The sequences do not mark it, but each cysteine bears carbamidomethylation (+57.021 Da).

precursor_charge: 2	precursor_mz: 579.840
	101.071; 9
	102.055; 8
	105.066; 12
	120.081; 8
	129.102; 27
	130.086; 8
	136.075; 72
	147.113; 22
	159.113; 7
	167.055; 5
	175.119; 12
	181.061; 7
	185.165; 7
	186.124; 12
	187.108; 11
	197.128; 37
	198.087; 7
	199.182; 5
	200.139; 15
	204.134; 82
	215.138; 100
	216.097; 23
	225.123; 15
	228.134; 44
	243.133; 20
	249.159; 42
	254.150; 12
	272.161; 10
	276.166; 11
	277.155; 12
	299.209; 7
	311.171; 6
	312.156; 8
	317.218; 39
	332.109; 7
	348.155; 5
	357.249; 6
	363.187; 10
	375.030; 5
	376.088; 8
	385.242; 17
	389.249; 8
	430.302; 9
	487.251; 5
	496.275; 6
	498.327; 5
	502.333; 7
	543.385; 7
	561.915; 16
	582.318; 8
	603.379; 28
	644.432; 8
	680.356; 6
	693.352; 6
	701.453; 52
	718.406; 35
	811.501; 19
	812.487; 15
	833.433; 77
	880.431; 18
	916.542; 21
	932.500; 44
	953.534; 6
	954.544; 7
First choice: ELSQGTLLIGK, 99%
Calculated mass: 1157.6656 Da
Explained intensity: 45%
Backbone bonds with an ion: 8 of 10
Fragment assignments:
	101.071; 9 "imm. Q"
	102.055; 8 "a_1"
	105.066; 12 "?"
	120.081; 8 "?"
	129.102; 27 "y_1-H2O"
	130.086; 8 "y_1-NH3"
	136.075; 72 "?"
	147.113; 22 "y_1"
	159.113; 7 "?"
	167.055; 5 "?"
	175.119; 12 "?"
	181.061; 7 "?"
	185.165; 7 "?"
	186.124; 12 "y_2-H2O"
	187.108; 11 "y_2-NH3"
	197.128; 37 "?"
	198.087; 7 "?"
	199.182; 5 "?"
	200.139; 15 "?"
	204.134; 82 "y_2"
	215.138; 100 "a_2"
	216.097; 23 "?"
	225.123; 15 "b_2-H2O"
	228.134; 44 "?"
	243.133; 20 "b_2"
	249.159; 42 "?"
	254.150; 12 "GTL-H2O internal"
	272.161; 10 "GTL internal"
	276.166; 11 "?"
	277.155; 12 "?"
	299.209; 7 "y_3-H2O"
	311.171; 6 "?"
	312.156; 8 "b_3-H2O"
	317.218; 39 "y_3"
	332.109; 7 "?"
	348.155; 5 "?"
	357.249; 6 "?"
	363.187; 10 "?"
	375.030; 5 "?"
	376.088; 8 "?"
	385.242; 17 "GTLL internal"
	389.249; 8 "?"
	430.302; 9 "y_4"
	487.251; 5 "?"
	496.275; 6 "?"
	498.327; 5 "?"
	502.333; 7 "?"
	543.385; 7 "y_5"
	561.915; 16 "?"
	582.318; 8 "?"
	603.379; 28 "?"
	644.432; 8 "y_6"
	680.356; 6 "?"
	693.352; 6 "?"
	701.453; 52 "y_7"
	718.406; 35 "?"
	811.501; 19 "y_8-H2O"
	812.487; 15 "y_8-NH3"
	833.433; 77 "?"
	880.431; 18 "?"
	916.542; 21 "y_9"
	932.500; 44 "?"
	953.534; 6 "?"
	954.544; 7 "?"

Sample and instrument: This one is from Saccharomycopsis capsularis. Conditions of this sample: strain: NRRL Y-17639; genotype: tRNA-Leu(CAG) deletion; material: cells; treatment: sporulation condition; medium: YM agar; time: 24 days at 25 °C. The protein sample was treated with trypsin for digestion. Which instrument? Q Exactive. Fragment peaks have been charge-reduced to 1+ wherever their charge could be determined.